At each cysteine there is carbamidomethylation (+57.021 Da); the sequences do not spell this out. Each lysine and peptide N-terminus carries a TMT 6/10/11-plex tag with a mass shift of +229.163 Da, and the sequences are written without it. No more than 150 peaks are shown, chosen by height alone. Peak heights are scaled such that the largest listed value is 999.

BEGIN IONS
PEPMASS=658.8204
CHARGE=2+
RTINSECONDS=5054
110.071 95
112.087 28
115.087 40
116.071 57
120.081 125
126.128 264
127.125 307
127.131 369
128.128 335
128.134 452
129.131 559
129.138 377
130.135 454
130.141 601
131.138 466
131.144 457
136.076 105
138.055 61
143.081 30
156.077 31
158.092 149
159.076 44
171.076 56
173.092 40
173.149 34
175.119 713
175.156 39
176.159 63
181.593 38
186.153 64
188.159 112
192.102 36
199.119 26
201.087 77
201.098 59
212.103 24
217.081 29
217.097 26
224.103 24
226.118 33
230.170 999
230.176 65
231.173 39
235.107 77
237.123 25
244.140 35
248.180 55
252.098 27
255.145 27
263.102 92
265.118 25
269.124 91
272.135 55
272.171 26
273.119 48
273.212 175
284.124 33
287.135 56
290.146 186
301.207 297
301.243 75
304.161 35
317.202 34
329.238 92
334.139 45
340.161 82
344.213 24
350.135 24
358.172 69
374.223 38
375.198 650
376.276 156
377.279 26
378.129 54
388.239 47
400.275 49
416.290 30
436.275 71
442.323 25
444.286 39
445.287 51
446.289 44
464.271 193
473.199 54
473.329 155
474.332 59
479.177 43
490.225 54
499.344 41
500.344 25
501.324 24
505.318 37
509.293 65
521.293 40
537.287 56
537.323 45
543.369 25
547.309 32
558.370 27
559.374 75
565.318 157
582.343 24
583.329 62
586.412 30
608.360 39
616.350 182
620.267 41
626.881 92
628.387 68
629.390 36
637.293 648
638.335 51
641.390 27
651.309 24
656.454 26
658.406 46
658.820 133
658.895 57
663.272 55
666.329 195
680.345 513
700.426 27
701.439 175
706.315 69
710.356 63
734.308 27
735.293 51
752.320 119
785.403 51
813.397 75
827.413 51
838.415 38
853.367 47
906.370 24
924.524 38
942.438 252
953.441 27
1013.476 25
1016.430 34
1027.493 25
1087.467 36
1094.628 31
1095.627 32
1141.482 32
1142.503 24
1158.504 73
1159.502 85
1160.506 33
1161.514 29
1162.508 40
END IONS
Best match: SGYEFVDDR (99%)
Chemical formula: C55[13C]4H86N13[15N]O20
Calculated mass: 1315.6247 Da
Error: +1.1 ppm
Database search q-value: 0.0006
Peak annotations:
175.12 y1
290.15 y2
651.31 y5
317.20 b1
374.22 b2
537.29 b3
666.33 b4
813.40 b5
1027.49 b7
158.09 y1-NH3
272.14 y2-H2O
273.12 y2-NH3
509.29 a3
638.34 a4
785.40 a5
658.82 precursor^2
112.09 imm(R-NH3)
120.08 imm(F)
136.08 imm(Y)
230.17 cleaved tag
126.13 tag reporter
127.13 tag reporter
127.13 tag reporter
128.13 tag reporter
128.13 tag reporter
129.13 tag reporter
129.14 tag reporter
130.14 tag reporter
130.14 tag reporter
131.14 tag reporter
131.14 tag reporter
231.17 cleaved tag isotope

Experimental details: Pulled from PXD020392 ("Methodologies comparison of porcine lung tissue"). Species: Sus scrofa domesticus. Sample details: material: lung tissue; tmt mix: control and hydrogen sulfide inhalation lung samples; fraction: fraction 4. Digest: trypsin. How were the spectra acquired? On Orbitrap Fusion Lumos, using HCD.